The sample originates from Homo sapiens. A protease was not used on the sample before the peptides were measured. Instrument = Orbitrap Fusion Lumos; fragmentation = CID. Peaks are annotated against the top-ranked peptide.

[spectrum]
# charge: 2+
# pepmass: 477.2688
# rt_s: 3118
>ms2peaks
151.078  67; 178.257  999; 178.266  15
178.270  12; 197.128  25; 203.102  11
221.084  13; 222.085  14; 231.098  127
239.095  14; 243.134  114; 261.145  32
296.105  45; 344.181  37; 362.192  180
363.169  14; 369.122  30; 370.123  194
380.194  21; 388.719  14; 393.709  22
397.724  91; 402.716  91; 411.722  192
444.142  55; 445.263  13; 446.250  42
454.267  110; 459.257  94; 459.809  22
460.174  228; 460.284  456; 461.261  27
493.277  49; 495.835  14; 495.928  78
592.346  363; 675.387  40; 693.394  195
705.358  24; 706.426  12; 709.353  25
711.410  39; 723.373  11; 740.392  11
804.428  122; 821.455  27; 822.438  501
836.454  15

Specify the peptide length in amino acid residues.
It has 8 residues.

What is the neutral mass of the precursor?
In daltons, 952.523, from (m/z − 1.00728) × 2.

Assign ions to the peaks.
261.145 [y2 +EL], 362.192 [y3 +T], 461.261 [y4 +V], 711.410 [y6 +HL], 243.134 [b2 +LE], 380.194 [b3 +H], 493.277 [b4 +L], 592.346 [b5 +V], 693.394 [b6 +T], 822.438 [b7 +E], 411.722 [b7++], 344.181 [y3-H2O], 675.387 [b6-H2O], 804.428 [b7-H2O], 402.716 [b7-H2O++], 203.102 [internal TE-CO], 231.098 [internal TE]

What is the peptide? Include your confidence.
LEHLVTEL (very high, 99%)